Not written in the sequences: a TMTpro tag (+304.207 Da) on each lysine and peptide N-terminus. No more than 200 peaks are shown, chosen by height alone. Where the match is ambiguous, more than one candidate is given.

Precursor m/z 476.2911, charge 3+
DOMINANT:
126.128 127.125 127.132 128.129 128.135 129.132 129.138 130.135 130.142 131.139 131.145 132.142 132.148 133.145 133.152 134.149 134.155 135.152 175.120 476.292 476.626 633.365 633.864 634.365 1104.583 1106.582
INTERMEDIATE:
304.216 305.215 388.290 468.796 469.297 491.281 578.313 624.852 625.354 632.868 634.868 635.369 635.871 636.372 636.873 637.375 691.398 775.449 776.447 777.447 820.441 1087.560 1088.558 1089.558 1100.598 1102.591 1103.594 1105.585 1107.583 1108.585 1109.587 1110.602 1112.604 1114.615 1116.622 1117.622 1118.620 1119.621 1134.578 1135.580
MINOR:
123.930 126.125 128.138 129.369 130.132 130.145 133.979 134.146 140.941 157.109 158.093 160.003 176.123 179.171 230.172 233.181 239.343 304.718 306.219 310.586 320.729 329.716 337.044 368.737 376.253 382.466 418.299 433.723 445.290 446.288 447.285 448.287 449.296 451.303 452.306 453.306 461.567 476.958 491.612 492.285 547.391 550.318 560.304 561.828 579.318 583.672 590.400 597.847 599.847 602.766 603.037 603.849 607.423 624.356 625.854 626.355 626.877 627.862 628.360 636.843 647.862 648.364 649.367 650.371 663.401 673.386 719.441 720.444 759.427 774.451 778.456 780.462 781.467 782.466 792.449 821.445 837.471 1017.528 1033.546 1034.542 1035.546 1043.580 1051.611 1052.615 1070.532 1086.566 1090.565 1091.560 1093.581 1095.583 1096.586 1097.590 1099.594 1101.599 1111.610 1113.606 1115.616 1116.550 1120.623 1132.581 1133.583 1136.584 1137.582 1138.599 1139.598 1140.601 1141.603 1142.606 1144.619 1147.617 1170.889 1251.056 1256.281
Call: ADSIEKR (prob. 99%)
Chemical formula: C49[13C]14H109N13[15N]4O19; Bonds covered: 6 of 6; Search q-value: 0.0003; Species: Mus musculus; Precursor neutral mass: 1425.851 Da; Residues whose order the peaks leave open: none
Explained peaks: 126.125 is reporter ion; 126.128 is reporter ion; 127.125 is reporter ion; 127.132 is reporter ion; 128.129 is reporter ion; 128.135 is reporter ion; 128.138 is reporter ion; 129.132 is reporter ion; 129.138 is reporter ion; 130.132 is reporter ion; 130.135 is reporter ion; 130.142 is reporter ion; 130.145 is reporter ion; 131.139 is reporter ion; 131.145 is reporter ion; 132.142 is reporter ion; 132.148 is reporter ion; 133.145 is reporter ion; 133.152 is reporter ion; 134.146 is reporter ion; 134.149 is reporter ion; 134.155 is reporter ion; 135.152 is reporter ion; 157.109 is y(1)-18; 158.093 is y(1)-17; 175.120 is y(1); 176.123 is y(1) 13C; 304.216 is y(2)^2; 304.718 is y(2)^2 13C; 305.215 is intact tag; 306.219 is intact tag 13C; 368.737 is y(3)^2; 376.253 is b(1); 468.796 is y(5)^2; 469.297 is y(5)^2 13C; 476.292 is prec^3; 476.626 is prec^3 13C; 476.958 is prec^3 13C2; 491.281 is b(2); 492.285 is b(2) 13C; 550.318 is a(3); 560.304 is b(3)-18; 578.313 is b(3); 579.318 is b(3) 13C; 590.400 is y(2)-17; 607.423 is y(2); 626.877 is b(6)^2; 663.401 is a(4); 673.386 is b(4)-18; 691.398 is b(4); 719.441 is y(3)-17; 720.444 is y(3)-17 13C; 792.449 is a(5); 820.441 is b(5); 821.445 is b(5) 13C; 1051.611 is y(6); 1052.615 is y(6) 13C

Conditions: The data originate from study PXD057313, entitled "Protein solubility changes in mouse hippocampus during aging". Sample origin: Mus musculus. Recorded for this sample: run type: fraction series; material: hippocampus; fraction: 40. Digestion enzyme: trypsin. These are HCD spectra acquired on Orbitrap Exploris 480.